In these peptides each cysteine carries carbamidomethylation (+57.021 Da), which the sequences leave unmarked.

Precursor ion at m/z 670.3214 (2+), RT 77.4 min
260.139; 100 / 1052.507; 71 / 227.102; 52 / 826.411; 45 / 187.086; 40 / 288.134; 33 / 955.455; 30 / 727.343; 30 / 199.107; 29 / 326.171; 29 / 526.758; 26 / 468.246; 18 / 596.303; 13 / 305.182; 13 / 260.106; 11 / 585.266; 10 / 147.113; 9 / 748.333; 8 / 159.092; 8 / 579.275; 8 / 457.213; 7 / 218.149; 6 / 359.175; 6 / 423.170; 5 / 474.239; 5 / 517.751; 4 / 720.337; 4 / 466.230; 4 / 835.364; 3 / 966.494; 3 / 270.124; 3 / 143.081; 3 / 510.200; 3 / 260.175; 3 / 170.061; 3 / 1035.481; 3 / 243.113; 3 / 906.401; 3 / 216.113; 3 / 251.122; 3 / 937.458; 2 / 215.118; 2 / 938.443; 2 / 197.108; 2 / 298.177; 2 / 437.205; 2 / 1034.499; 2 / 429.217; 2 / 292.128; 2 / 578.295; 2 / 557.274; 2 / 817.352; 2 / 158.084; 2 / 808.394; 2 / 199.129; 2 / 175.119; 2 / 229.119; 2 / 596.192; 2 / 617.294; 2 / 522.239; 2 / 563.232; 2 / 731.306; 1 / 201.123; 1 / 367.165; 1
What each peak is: y1 (147.113), immonium W (159.092), int(PE-CO) (199.107), y2-NH3 (201.123), y2 (218.149), int(PE) (227.102), int(EV) (229.119), int(MQ) (260.106), a2 (260.139), b2-H2O (270.124), b2 (288.134), int(QY) (292.128), y3 (305.182), int(PEV) (326.171), int(VMQ) (359.175), int(MQY) (423.170), int(PEVM) (457.213), y4 (468.246), int(MQYS) (510.200), y9-H2O²⁺ (517.751), int(VMQY) (522.239), y9²⁺ (526.758), y5-H2O (578.295), y5-NH3 (579.275), int(PEVMQ) (585.266), y5 (596.303), y6 (727.343), int(PEVMQY) (748.333), y7-H2O (808.394), y7 (826.411), y8 (955.455), y9-H2O (1034.499), y9 (1052.507)
Plausible peptides:
* TWPEVMQYSAK | 99%
Modifications: none
Formula: C61H90N14O18S
Intensity explained: 84%
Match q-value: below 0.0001
From protein: sn-glycerol-3-phosphate-binding periplasmic protein UgpB (ugpB, Q1LLP2)
Location: 167-177
Taxon: Cupriavidus metallidurans
Precursor neutral mass: 1338.628 Da
Order not shown by the fragments: T1-W2

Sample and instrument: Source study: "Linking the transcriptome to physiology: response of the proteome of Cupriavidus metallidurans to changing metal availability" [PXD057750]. Sample from Cupriavidus metallidurans CH34. Sample details: medium: Tris-buffered mineral salt medium with sodium gluconate. The protease used was trypsin. Data were collected with HCD fragmentation on Orbitrap Exploris 480.